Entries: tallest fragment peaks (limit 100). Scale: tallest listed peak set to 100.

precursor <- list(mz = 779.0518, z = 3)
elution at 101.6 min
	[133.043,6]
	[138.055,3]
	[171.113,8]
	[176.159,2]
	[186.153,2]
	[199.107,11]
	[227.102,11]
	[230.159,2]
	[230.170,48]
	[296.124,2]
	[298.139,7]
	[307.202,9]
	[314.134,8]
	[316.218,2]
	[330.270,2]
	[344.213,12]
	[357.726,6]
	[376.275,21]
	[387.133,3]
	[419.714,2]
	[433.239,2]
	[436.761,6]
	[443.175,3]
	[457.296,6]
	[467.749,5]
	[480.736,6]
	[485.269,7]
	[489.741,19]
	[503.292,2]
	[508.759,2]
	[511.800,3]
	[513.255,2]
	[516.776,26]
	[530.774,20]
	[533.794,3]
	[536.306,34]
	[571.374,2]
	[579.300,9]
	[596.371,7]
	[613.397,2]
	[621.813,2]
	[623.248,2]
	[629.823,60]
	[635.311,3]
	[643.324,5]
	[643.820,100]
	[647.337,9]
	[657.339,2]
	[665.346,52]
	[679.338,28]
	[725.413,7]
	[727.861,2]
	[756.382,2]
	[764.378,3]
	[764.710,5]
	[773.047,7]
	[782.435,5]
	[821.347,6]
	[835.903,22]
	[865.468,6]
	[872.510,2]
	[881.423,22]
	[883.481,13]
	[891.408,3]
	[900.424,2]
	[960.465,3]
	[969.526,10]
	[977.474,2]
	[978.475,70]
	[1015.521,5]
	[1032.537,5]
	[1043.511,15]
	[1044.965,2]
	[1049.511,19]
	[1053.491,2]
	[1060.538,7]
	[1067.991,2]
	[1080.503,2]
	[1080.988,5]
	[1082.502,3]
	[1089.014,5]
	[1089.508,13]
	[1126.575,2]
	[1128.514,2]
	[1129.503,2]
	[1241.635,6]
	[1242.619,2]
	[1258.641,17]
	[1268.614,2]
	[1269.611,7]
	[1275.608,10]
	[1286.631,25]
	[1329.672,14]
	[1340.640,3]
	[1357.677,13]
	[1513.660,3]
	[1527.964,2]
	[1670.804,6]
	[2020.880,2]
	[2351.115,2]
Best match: [TMT6plex]-NLREGTC[Carbamidomethyl]PEAPTDEC[Carbamidomethyl]K[TMT6plex] (prob. 0.99)
Formula: C90[13C]8H161N25[15N]2O34S2 | Calculated mass: 2334.1350 Da | Protein match: Serotransferrin (TF, P02787) | Species: Homo sapiens | Neutral mass: 2334.134 Da | Stretches of unproven order: E4-C7, T12-D13
Fragment ions: 133.043 -> imm(C(cam)), 171.113 -> internal PT-CO, 199.107 -> internal PT, 227.102 -> internal PE, 230.170 -> cleaved tag, 296.124 -> internal PTD-H2O, 298.139 -> internal PEA, 307.202 -> b3++, 314.134 -> internal PTD, 316.218 -> a1+, 344.213 -> b1+, 376.275 -> y1+, 387.133 -> internal C[Carbamidomethyl]PE, 443.175 -> internal PTDE, 457.296 -> b2+, 480.736 -> y6-H2O++, 489.741 -> y6++, 530.774 -> b7++, 536.306 -> y2+, 579.300 -> b8++, 596.371 -> b3-NH3+, 613.397 -> b3+, 635.311 -> b9-NH3++, 643.820 -> b9++, 647.337 -> y3-H2O+, 665.346 -> y3+, 679.338 -> b10++, 725.413 -> b4-NH3+, 727.861 -> b11++, 773.047 -> p-H2O+++, 782.435 -> b5-NH3+, 835.903 -> b13++, 881.423 -> y5+, 883.481 -> b6-NH3+, 900.424 -> b14++, 960.465 -> y6-H2O+, 978.475 -> y6+, 1032.537 -> a7+, 1043.511 -> b7-NH3+, 1049.511 -> y7+, 1060.538 -> b7+, 1258.641 -> a9+, 1268.614 -> b9-H2O+, 1269.611 -> b9-NH3+, 1275.608 -> y9+, 1286.631 -> b9+, 1329.672 -> a10+, 1340.640 -> b10-NH3+, 1357.677 -> b10+, 1670.804 -> b13+

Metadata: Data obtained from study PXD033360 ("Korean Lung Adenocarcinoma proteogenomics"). The biological source of the sample is Homo sapiens. Sample conditions: material: lung tissue; clinical group: never-smoker lung adenocarcinoma without EGFR or ALK alteration; extract: tryptic peptides, high-pH reversed-phase fraction, global proteome; fraction: 18. Proteolysis was carried out with trypsin. Note that the data were acquired on Q Exactive with HCD fragmentation.